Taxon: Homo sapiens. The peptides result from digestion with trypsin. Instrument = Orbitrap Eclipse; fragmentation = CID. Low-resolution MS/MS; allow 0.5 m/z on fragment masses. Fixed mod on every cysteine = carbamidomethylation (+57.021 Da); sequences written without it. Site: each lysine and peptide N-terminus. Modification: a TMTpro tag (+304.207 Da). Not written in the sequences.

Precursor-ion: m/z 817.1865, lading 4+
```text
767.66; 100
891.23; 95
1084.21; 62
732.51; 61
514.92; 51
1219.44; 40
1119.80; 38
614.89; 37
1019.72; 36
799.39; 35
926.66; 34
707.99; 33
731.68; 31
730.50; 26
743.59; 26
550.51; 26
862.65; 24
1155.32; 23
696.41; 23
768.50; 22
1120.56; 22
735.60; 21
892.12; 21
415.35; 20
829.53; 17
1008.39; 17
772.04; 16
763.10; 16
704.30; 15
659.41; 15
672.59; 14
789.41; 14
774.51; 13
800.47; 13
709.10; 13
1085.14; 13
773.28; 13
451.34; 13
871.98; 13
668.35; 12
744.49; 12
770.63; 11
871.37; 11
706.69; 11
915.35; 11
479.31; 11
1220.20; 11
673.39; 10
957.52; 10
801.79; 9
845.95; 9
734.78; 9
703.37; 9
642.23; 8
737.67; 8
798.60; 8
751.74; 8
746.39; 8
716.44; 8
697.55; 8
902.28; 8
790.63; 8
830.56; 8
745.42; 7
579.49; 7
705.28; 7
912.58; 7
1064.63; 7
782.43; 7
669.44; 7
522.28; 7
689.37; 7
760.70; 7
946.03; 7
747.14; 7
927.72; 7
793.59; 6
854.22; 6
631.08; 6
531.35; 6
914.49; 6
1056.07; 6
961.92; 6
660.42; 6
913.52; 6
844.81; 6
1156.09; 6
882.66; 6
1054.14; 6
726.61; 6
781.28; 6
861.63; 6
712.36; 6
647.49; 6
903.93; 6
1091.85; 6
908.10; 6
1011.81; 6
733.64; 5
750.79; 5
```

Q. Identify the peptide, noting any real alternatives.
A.
* ILQAVQAAEDAAGQALQQADHTWATVVR (0.99)

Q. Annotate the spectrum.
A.
531.35,b2
659.41,b3
660.42,b3 13C
707.99,b11++
730.50,b4
731.68,y6
770.63,y22+++
798.60,y14++
829.53,b5
830.56,b5 13C
862.65,y15++ or b15-H2O++
871.37,b15++
891.23,y16++
926.66,y17++
957.52,b6
1019.72,y19++
1056.07,b18++
1084.21,y20++
1119.80,y21++
1155.32,y22++
1219.44,y23++

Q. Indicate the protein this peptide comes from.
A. Laminin subunit alpha-5 (LAMA5, O15230), residues 2528 to 2555.

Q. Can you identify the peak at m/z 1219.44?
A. That's y23++ at m/z 1219.44, in other words the last 23 residues (QAAEDAAGQALQQADHTWATVVR), charge 2+.